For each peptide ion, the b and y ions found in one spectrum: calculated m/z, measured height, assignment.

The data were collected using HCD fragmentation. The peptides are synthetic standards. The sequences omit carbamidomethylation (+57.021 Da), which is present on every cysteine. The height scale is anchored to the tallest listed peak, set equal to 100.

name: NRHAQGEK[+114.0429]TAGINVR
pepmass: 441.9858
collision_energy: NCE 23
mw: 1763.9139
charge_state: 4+
mz_values: [175.119, 204.609, 240.127, 251.161, 271.151, 274.187, 279.672, 304.157, 315.190, 332.667, 345.841, 365.714, 379.523, 388.230, 403.202, 408.210, 422.210, 453.244, 459.904, 479.247, 486.783, 501.314, 518.258, 550.964, 551.304, 558.336, 568.781, 579.815, 604.300, 607.306, 629.373, 632.811, 689.353, 730.421, 793.370]
intensity_values: [3.00, 2.00, 4.00, 3.00, 1.00, 4.00, 2.00, 12.00, 4.00, 2.00, 6.00, 1.00, 17.00, 40.99, 46.00, 9.00, 11.00, 2.00, 9.00, 5.00, 3.00, 18.01, 13.00, 18.01, 18.01, 100.00, 9.00, 7.00, 6.00, 2.00, 28.00, 7.00, 1.00, 6.00, 2.00]
assignment: ["y1", "b3 2+", "b4 2+", "y4 2+", "b2", "y2", "y5 2+", "b5 2+", "y6 2+", "b6 2+", "b8 3+", "y7 2+", "b9 3+", "y3", "b10 3+", "b3", "b11 3+", "y12 3+", "b12 3+", "b4", "y8 2+", "y4", "b8 2+", "y14 3+", "y9 2+", "y5", "b9 2+", "y10 2+", "b10 2+", "b5", "y6", "b11 2+", "b12 2+", "y7", "b7"]

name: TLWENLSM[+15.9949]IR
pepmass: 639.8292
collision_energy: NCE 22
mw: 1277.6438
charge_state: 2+
mz_values: [175.119, 215.139, 288.203, 401.218, 435.238, 522.270, 530.261, 532.763, 589.305, 635.354, 644.304, 749.397, 757.388, 844.420, 878.440, 991.455, 1064.519, 1104.539]
intensity_values: [10.00, 26.00, 8.00, 11.00, 5.00, 33.01, 9.00, 100.00, 4.00, 12.00, 3.00, 29.00, 7.00, 2.00, 29.00, 2.00, 38.99, 3.00]
assignment: ["y1", "b2", "y2", "b3", "y3", "y4", "b4", "y8 2+", "y9 2+", "y5", "b5", "y6", "b6", "b7", "y7", "b8", "y8", "b9"]

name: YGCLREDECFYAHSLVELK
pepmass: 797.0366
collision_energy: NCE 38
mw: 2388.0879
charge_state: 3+
mz_values: [147.113, 221.092, 260.197, 381.123, 389.239, 413.245, 447.692, 488.308, 592.229, 601.392, 650.308, 665.763, 688.424, 825.483, 851.343, 894.377, 894.859, 896.520, 951.401, 1023.420, 1059.583, 1183.451, 1330.519, 1493.582, 1564.620]
intensity_values: [100.00, 11.00, 83.98, 26.00, 14.00, 18.99, 4.00, 25.00, 18.99, 16.00, 6.00, 12.00, 37.01, 32.01, 37.99, 62.01, 60.99, 26.00, 12.00, 62.99, 6.00, 35.01, 35.01, 17.00, 34.01]
assignment: ["y1", "b2", "y2", "b3", "y3", "y7 2+", "b7 2+", "y4", "b9 2+", "y5", "b5", "b10 2+", "y6", "y7", "b13 2+", "b7", "b14 2+", "y8", "b15 2+", "b8", "y9", "b9", "b10", "b11", "b12"]

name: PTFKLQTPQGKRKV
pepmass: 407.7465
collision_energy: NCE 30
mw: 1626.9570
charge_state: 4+
mz_values: [118.086, 199.108, 246.181, 358.232, 402.282, 406.759, 408.734, 428.270, 457.283, 474.271, 477.293, 510.975, 521.312, 530.377, 577.854, 587.399, 641.901, 715.457, 812.510, 913.558]
intensity_values: [14.00, 14.00, 6.00, 4.00, 6.00, 43.99, 7.00, 31.01, 28.00, 5.00, 28.00, 100.00, 16.00, 6.00, 72.02, 33.01, 66.99, 18.01, 33.01, 7.00]
assignment: ["y1", "b2", "y2", "y6 2+", "y3", "y7 2+", "b7 2+", "y11 3+", "y8 2+", "b4", "y12 3+", "y13 3+", "y9 2+", "y4", "y10 2+", "y5", "y11 2+", "y6", "y7", "y8"]